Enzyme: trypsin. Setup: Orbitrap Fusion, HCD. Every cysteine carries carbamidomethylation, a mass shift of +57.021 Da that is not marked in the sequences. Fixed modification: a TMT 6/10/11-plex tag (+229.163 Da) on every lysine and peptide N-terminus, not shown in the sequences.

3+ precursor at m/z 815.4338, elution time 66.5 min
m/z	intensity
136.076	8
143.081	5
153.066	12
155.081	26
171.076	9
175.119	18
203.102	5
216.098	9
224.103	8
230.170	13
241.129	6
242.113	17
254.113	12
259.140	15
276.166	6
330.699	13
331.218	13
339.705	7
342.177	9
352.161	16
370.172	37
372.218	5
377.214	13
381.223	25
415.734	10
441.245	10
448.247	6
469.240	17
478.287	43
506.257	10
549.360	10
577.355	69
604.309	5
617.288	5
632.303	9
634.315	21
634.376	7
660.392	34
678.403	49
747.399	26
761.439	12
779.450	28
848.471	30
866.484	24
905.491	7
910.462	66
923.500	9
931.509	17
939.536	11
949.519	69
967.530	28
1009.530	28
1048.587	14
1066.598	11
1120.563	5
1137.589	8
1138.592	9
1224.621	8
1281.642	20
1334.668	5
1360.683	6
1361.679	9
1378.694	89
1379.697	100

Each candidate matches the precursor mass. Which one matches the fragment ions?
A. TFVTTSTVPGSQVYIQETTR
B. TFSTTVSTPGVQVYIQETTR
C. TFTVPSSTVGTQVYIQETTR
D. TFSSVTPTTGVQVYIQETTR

Answer: A

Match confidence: near certain, 99%
Annotation: {"y12+ isotope": 1379.697, "y12+": 1378.694, "b3+": 577.355, "b7-H2O+": 949.519, "y7+": 910.462, "b4+": 678.403, "b2+": 478.287, "int. PGSQ": 370.172, "b4-H2O+": 660.392, "b6-H2O+": 848.471, "y8+": 1009.530, "b7+": 967.530, "b5+": 779.450, "int. PG": 155.081, "y6+": 747.399, "b6+": 866.484, "y5+": 634.315, "y11+": 1281.642, "y1+": 175.119, "int. PGS": 242.113, "int. PGSQV": 469.240, "y2-NH3+": 259.140, "b8-H2O+": 1048.587, "tag ion": 230.170, "y3+": 377.214, "b1+": 331.218, "b5-H2O+": 761.439, "b8+": 1066.598, "a7+": 939.536, "a3+": 549.360, "y4+": 506.257, "y9+ isotope": 1138.592, "y12-NH3+": 1361.679, "int. SQ": 216.098, "int. PGSQVY": 632.303, "y10+": 1224.621, "int. PGS-H2O": 224.103, "y9+": 1137.589, "Y immonium": 136.076, "y2+": 276.166, "y12-H2O+": 1360.683, "int. TT": 203.102, "y9-NH3+": 1120.563, "y5-NH3+": 617.288}